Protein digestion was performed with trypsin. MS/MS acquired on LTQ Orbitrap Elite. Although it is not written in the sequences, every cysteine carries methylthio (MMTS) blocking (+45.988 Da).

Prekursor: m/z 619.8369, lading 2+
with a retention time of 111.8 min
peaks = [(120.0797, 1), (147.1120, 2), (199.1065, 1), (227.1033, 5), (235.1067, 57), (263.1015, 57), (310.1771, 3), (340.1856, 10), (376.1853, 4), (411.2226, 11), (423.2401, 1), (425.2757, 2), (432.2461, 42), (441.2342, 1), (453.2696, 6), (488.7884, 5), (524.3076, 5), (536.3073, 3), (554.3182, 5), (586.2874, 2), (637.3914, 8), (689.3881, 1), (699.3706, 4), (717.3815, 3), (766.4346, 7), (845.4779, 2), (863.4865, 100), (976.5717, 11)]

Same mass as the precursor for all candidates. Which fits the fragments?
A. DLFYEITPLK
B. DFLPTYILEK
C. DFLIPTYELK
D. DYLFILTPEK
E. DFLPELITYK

E, that is, DFLPELITYK.

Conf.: 0.99
Peak labels:
* 120.0797 = imm. F
* 147.1120 = y1
* 199.1065 = internal-PE-CO
* 227.1033 = internal-PE
* 235.1067 = a2
* 263.1015 = b2
* 310.1771 = y2
* 340.1856 = internal-LPE
* 376.1853 = b3
* 411.2226 = y3
* 423.2401 = y7-H2O++
* 432.2461 = y7++
* 453.2696 = internal-LPEL
* 488.7884 = y8++
* 524.3076 = y4
* 554.3182 = internal-PELIT
* 637.3914 = y5
* 717.3815 = internal-PELITY
* 766.4346 = y6
* 845.4779 = y7-H2O
* 863.4865 = y7
* 976.5717 = y8